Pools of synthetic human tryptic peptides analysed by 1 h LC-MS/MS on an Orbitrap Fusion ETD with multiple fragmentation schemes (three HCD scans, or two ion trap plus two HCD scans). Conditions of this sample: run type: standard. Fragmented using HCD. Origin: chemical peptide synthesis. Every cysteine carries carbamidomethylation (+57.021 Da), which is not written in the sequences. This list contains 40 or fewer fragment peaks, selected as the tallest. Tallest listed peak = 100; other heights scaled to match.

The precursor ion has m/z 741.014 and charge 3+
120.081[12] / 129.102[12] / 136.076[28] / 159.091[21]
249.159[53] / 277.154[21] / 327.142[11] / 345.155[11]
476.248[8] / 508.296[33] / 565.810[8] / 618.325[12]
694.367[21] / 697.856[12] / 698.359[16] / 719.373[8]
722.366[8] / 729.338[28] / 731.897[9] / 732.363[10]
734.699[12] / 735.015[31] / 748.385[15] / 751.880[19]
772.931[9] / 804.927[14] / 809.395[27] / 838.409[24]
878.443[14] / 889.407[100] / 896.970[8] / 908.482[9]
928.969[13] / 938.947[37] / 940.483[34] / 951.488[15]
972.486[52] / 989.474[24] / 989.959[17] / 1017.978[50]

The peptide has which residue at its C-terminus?
Arginine, R.

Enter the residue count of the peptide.
It has 19 residues.

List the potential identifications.
WGTVCDDAWDLRAAGVLCR
Certainty: 99%

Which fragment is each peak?
889.407 [y15++], 1017.978 [y18++], 938.947 [y16++], 508.296 [y9++], 735.015 [precursor-H2O+++], 809.395 [y14++], 989.474 [y17++], 694.367 [y12++], 159.091 [imm. W], 751.880 [y13++], 345.155 [b3], 327.142 [b3-H2O], 565.810 [y10++]

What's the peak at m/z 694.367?
For m/z 694.367, the assignment is y12++: the last 12 residues (AWDLRAAGVLCR), charge 2+.

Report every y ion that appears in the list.
y9, y10, y12, y13, y14, y15, y16, y17 and y18.